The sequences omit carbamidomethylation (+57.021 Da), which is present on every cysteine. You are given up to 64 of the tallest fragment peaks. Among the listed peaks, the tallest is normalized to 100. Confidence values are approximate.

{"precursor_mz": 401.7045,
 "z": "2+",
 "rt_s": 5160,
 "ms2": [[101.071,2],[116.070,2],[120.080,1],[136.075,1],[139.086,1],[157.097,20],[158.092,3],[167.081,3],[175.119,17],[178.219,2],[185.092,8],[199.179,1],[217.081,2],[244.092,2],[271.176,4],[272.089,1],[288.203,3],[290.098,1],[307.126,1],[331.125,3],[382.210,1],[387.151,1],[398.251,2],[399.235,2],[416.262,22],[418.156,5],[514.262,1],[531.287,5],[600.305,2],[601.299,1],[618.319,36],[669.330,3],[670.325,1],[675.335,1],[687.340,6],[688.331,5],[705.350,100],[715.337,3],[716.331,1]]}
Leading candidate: PSSDQIR
Posterior probability: 99%
Precursor mass error: -4.5 ppm; Backbone bonds with an ion: 6 of 6; Protein: Protein ERGIC-53 (LMAN1, P49257); Organism: Homo sapiens; Observed mass: 801.394 Da; Cleavage: one end was not made by the enzyme; Order taken from the database: none
Fragment annotation: 175.12 (y1); 288.20 (y2); 416.26 (y3); 531.29 (y4); 618.32 (y5); 705.35 (y6); 185.09 (b2); 387.15 (b4); 158.09 (y1-NH3); 271.18 (y2-NH3); 398.25 (y3-H2O); 399.24 (y3-NH3); 514.26 (y4-NH3); 600.31 (y5-H2O); 601.30 (y5-NH3); 687.34 (y6-H2O); 688.33 (y6-NH3); 167.08 (b2-H2O); 157.10 (a2); 244.09 (int(DQ)); 272.09 (int(SSD-H2O)); 290.10 (int(SSD)); 331.13 (int(SDQ)); 418.16 (int(SSDQ)); 101.07 (immonium Q)

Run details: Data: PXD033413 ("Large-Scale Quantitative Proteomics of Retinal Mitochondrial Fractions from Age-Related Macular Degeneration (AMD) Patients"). Species sampled: Homo sapiens. Proteins were subjected to digestion with trypsin. MS/MS acquired on Orbitrap Fusion Lumos.